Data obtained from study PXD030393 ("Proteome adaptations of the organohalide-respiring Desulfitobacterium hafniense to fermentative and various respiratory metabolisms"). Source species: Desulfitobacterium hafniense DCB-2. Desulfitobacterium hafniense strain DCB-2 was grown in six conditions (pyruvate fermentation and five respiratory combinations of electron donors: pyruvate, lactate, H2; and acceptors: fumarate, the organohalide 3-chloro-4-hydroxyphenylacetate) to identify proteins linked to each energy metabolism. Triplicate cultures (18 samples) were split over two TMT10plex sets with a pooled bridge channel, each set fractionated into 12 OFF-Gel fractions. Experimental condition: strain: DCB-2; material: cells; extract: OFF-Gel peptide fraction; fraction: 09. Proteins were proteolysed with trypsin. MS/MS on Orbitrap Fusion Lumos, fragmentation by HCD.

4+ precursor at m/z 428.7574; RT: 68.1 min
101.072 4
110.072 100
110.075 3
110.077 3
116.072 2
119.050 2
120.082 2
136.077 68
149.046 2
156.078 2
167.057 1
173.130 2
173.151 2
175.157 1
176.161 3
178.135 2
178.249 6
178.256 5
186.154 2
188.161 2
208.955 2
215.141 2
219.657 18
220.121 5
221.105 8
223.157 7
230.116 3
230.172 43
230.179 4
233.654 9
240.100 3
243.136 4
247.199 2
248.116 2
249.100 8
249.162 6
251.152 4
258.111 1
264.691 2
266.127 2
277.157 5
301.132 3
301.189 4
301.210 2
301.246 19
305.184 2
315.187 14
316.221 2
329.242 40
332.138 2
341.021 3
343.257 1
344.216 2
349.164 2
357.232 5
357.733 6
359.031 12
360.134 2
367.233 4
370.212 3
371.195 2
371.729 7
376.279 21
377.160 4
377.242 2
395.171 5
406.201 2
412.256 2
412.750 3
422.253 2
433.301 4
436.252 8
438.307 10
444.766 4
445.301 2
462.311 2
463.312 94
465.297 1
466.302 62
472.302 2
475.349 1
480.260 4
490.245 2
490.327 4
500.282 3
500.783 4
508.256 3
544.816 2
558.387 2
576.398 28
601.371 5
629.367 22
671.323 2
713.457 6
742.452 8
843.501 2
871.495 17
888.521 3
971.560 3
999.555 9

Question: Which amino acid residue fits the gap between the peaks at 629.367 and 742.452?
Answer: Delta = 113.085; match: leucine or isoleucine (L/I) (residue mass 113.084).

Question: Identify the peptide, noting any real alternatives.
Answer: (tmt)-VHYLEQHISK(tmt)
Match confidence: 0.99
Runners-up: none in contention

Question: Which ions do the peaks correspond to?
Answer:
Imm-Q: 101.072
Imm-H: 110.072
Imm-Y: 136.077
internal LE-28: 215.141
y2-18^2: 223.157
internal EQ-28: 230.116
intact tag: 230.172
b2^2: 233.654
internal EQ-18: 240.100
internal LE: 243.136
internal YL-28: 249.162
internal HI: 251.152
internal EQ: 258.111
internal QH: 266.127
internal YL: 277.157
internal HY: 301.132
a1: 301.246
b3^2: 315.187
b1: 329.242
y4^2: 357.232
internal LEQ: 371.195
b4^2: 371.729
y1: 376.279
internal EQH-18: 377.160
internal EQH: 395.171
internal YLE: 406.201
y5-18^2: 412.256
y5-17^2: 412.750
b5^2: 436.252
a2: 438.307
y2-18: 445.301
y2: 463.312
b2: 466.302
b6^2: 500.282
internal LEQH: 508.256
y3-18: 558.387
y3: 576.398
a3: 601.371
b3: 629.367
y4: 713.457
b4: 742.452
a5: 843.501
b5: 871.495
a6: 971.560
b6: 999.555

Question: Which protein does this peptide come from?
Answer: Restriction modification system DNA specificity domain protein (Dhaf_3953, B8FSH8), residues 275 to 284.

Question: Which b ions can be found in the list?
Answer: b1, b2, b3, b4, b5 and b6.

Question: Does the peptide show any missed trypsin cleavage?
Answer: No missed sites.